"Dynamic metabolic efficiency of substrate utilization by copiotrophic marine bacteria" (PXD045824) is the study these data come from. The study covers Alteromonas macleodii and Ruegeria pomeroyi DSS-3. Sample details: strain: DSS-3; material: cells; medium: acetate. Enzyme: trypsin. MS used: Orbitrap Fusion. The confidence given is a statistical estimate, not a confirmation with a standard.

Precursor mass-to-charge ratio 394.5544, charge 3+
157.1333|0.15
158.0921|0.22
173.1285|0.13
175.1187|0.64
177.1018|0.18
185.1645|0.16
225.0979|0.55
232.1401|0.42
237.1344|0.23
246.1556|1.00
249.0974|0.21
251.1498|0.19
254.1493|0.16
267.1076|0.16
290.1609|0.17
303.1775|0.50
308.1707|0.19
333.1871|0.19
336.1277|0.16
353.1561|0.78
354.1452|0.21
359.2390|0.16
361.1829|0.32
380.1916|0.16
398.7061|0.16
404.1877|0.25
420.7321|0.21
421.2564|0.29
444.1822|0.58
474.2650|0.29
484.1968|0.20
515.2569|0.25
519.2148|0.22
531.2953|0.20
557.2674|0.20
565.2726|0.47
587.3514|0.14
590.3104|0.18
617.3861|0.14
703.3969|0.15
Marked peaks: 185.16 a2; 420.73 y8^2; 590.31 y6; 703.40 y7
Ranked matches:
  VLEHLGDVTAK: 0.90
Chemical formula: C52H88N14O17; Theoretical neutral mass: 1180.6452 Da; Intensity explained: 6%; Cleavages seen: 3 of 10; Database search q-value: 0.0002; Protein's organism: Ruegeria pomeroyi; Precursor neutral mass: 1180.641 Da
Probable second peptide in the scan: SHQMMGFDAR, charge 3, m/z 393.84; its peaks: 175.12 y1; 225.10 b2; 246.16 y2; 353.16 b3; 361.18 y3; 484.20 b4; 565.27 y5